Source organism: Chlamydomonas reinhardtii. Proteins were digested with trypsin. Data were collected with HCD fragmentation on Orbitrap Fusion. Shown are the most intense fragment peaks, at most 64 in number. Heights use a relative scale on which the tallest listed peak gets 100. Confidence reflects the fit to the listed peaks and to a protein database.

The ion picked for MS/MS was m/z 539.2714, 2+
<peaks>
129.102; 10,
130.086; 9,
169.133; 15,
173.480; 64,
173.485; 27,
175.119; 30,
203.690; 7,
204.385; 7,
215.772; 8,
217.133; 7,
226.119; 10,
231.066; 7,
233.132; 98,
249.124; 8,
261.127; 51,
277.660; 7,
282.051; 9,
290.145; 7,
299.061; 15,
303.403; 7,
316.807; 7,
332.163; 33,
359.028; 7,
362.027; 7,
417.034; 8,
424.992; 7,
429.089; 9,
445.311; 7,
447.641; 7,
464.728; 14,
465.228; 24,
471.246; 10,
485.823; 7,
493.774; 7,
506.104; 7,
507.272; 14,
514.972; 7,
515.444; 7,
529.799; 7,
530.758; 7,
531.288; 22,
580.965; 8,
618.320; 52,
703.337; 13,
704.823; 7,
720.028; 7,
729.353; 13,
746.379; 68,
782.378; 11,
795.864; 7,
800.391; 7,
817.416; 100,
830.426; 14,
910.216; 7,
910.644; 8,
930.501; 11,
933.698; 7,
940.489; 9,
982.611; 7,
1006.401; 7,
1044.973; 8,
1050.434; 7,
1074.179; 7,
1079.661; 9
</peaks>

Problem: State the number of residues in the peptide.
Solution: The peptide has 10 residues.

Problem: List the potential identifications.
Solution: M(+15.99)LAQSGAIDR
Estimated confidence: near certain

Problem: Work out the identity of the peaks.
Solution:
  175.119 y1
  233.132 a2
  261.127 b2
  290.145 y2
  332.163 b3
  507.272 parent-64^2+
  530.758 parent-17^2+
  531.288 y5
  618.320 y6
  729.353 y7-17
  746.379 y7
  800.391 y8-17
  817.416 y8
  930.501 y9

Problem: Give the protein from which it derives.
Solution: Uncharacterized protein (CHLRE_16g682725v5, A8JBB4), residues 60 to 69; the same sequence is also encoded elsewhere (other genes: 1).